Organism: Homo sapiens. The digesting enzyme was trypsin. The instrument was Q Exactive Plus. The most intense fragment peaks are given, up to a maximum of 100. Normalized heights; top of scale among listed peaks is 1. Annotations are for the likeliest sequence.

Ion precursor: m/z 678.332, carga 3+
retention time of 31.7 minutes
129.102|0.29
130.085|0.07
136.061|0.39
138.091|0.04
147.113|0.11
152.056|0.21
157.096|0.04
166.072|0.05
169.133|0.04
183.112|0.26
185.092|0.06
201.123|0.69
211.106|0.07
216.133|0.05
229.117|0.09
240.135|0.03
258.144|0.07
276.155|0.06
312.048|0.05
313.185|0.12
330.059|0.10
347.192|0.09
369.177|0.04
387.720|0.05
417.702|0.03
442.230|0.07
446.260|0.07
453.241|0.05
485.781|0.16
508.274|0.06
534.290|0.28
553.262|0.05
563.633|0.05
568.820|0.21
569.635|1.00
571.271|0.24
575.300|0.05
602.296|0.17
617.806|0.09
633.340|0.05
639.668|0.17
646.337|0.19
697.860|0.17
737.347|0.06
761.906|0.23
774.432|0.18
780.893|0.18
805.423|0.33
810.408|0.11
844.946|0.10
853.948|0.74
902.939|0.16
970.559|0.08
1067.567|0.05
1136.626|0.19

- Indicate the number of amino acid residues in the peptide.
  Length: 18 residues.

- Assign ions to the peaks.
  147.11: y1 | 276.16: y2 | 347.19: y3 | 446.26: y4 | 575.30: y5 | 646.34: y6 | 774.43: y7 | 387.72: y7(2+) | 970.56: y9 | 485.78: y9(2+) | 617.81: y11(2+) | 902.94: y16(2+) | 602.30: y16(3+) | 229.12: b2 | 129.10: y1-H2O | 130.09: y1-NH3 | 258.14: y2-H2O | 1136.63: y11-H3PO4 | 568.82: y11-H3PO4(2+) | 633.34: y12-H3PO4(2+) | 697.86: y13-H3PO4(2+) | 761.91: y14-H3PO4(2+) | 805.42: y15-H3PO4(2+) | 853.95: y16-H3PO4(2+) | 211.11: b2-H2O | 201.12: a2 | 157.10: int PS-CO | 185.09: int PS | 216.13: int SK | 313.19: int PSK | 442.23: int PSKE | 571.27: int PSKEE

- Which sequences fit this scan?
  1. EVPSKEEPS[Phospho]PVKAEVAEK, 99%